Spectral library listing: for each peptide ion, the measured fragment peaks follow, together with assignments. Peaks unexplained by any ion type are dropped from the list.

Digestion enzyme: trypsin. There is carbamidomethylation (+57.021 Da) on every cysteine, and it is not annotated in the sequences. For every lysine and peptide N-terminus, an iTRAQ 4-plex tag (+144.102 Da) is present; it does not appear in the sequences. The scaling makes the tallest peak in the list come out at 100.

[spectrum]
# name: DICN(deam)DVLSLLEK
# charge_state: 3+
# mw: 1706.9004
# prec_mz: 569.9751
#mz I(rel) assignment
86.096 100 imm(L/I)
173.127 15 internal-LS-CO
201.123 9 internal-LS
291.214 32 y1
420.256 36 y2
533.339 34 y3
648.276 12 b4
733.458 17 y5
763.302 48 b5
862.368 26 b6
Est. probability: 98%